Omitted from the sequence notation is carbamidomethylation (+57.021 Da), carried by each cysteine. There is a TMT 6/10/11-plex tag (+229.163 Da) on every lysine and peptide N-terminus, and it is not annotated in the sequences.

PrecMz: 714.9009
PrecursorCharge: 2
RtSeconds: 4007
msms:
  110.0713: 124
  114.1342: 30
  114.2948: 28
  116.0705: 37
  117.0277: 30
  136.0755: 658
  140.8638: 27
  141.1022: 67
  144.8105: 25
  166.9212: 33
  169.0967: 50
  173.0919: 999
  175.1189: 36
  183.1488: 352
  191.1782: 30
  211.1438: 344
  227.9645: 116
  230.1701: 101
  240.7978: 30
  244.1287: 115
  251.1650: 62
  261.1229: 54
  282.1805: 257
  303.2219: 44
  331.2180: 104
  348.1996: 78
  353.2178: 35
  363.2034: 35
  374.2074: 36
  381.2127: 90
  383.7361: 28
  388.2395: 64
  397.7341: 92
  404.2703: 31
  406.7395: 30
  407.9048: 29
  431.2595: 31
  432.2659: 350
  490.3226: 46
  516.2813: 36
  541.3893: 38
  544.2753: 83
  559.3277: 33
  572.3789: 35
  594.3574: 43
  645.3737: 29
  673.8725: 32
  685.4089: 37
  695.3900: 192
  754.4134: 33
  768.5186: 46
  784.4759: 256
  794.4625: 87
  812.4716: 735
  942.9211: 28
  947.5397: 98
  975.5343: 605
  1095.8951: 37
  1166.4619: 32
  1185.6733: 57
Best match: TTPPSVYPLAPG
Reliability: secure
PTMs: only the fixed ones | Formula: C64[13C]4H106N13[15N]O19 | Calculated monoisotopic mass: 1427.7863 Da | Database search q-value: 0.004 | Measured neutral mass: 1427.787 Da | Cleavage: one end was not made by the enzyme | Residues the ladder does not order: P3-V6, P8-L9, P11-G12
Interpreted peaks: y2 +PG = 173.0919; y3 +A = 244.1287; b1 +T = 331.2180; b2 +T = 432.2659; b6 = 812.4716; b7 +Y = 975.5343; b9 +PL = 1185.6733; b5-H2O = 695.3900; b6-H2O = 794.4625; a1 = 303.2219; a2 = 404.2703; a6 = 784.4759; a7 = 947.5397; AP-CO internal = 141.1022; AP internal = 169.0967; PL-CO internal = 183.1488; PL internal = 211.1438; YP internal = 261.1229; PLA internal = 282.1805; YPL internal = 374.2074; PPSV internal = 381.2127; PPSVY internal = 544.2753; imm. Y = 136.0755; whole tag = 230.1701

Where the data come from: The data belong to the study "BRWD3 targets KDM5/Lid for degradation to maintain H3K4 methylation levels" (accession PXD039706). The sample under study is from Drosophila melanogaster. Sample conditions: material: embryos; time: 18-24 h after egg laying; extract: anti-HA immunoprecipitation; mixed conditions: BRWD3-HA IP and Oregon-R control IP, 3 replicates each. Digestion: trypsin. Fragmentation by HCD; spectra measured on Orbitrap Fusion.